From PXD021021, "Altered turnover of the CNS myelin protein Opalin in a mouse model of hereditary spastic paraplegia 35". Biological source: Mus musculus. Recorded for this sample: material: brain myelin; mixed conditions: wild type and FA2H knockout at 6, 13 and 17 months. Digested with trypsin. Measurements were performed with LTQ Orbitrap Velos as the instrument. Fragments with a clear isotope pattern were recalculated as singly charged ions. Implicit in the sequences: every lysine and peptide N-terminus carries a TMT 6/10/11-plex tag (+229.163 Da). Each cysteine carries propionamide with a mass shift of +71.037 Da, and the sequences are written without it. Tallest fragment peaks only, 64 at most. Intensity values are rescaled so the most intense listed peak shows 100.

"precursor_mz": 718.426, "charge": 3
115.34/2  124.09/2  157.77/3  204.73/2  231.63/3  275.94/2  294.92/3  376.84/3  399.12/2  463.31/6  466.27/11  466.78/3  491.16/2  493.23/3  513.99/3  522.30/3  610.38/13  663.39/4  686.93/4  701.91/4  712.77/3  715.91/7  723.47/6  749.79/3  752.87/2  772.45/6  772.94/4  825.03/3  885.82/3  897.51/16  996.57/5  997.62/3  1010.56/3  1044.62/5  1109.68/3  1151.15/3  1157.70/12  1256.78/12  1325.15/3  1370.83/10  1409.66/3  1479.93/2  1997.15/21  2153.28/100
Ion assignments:
463.31	y2
466.27	b4++
610.38	y3
715.91	b8++
723.47	y4
772.45	b9++
897.51	y5
996.57	y6
1044.62	b5
1109.68	y7
1157.70	b6
1256.78	b7
2153.28	precursor
Sequence: DNKDLIVCLFSK - 99%
Theoretical neutral mass: 2152.2534 Da
Cleavages seen: 7 of 11
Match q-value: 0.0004
Species: Mus musculus
Measured neutral mass: 2152.256 Da
Order not fixed by the main ion series: D1-D4, S11-K12